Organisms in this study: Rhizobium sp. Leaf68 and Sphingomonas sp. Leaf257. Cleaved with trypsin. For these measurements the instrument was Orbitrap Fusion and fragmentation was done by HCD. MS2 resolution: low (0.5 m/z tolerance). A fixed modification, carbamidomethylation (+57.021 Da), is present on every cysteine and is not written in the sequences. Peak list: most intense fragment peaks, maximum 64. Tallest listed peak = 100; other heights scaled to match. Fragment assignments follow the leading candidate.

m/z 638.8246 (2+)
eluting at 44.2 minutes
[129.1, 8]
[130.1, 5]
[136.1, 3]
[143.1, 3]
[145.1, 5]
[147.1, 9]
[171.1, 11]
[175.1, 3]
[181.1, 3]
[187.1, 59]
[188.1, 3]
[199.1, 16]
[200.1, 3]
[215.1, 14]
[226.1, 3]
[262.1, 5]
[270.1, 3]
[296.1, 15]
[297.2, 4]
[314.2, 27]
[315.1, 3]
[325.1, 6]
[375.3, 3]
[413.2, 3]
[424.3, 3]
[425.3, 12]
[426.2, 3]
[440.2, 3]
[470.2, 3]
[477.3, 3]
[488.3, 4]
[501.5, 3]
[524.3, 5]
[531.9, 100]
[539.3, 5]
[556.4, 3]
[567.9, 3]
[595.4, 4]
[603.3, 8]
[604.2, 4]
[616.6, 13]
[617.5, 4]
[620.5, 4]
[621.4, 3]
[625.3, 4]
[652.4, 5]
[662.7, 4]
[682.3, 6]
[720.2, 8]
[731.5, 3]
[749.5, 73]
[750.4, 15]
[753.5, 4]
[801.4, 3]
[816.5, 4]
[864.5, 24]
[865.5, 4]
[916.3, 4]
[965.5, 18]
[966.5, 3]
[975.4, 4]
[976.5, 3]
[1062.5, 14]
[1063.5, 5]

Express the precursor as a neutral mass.
1275.635 Da; that is (m/z − 1.00728) times 2.

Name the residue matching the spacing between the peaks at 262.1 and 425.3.
For a gap of 163.2, the match is tyrosine (Y), with residue mass 163.1.

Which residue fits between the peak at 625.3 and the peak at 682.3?
A gap of 57.0 fits glycine (G), residue mass 57.0.

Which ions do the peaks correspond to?
y(1) (147.1), y(2) (262.1), y(3) (425.3), y(4) (524.3), y(5) (595.4), y(6) (652.4), y(7) (749.5), y(7)^2 (375.3), y(8) (864.5), y(9) (965.5), y(10) (1062.5), y(10)^2 (531.9), b(2) (215.1), b(4) (413.2), b(6) (625.3), b(7) (682.3), b(8) (753.5), y(1)-H2O (129.1), y(7)-H2O (731.5), a(2) (187.1), immonium Y (136.1), y(3) iso1 (426.2), y(7) iso1 (750.4), y(8) iso1 (865.5), y(9) iso1 (966.5), y(10) iso1 (1063.5)

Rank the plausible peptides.
TLPTDPGAVYDK
Chance of being right: 0.99
Lower-ranked matches: none in contention

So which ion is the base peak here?
The peak at m/z 531.9 is y(10)^2: the last 10 residues (PTDPGAVYDK), charge 2+.

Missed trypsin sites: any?
No missed cleavages.

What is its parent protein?
3-isopropylmalate dehydratase large subunit (leuC, A0A7Y7QTC1, Sphingomonas sanguinis), residues 273 to 284.

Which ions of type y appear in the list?
y1, y2, y3, y4, y5, y6, y7, y8, y9 and y10.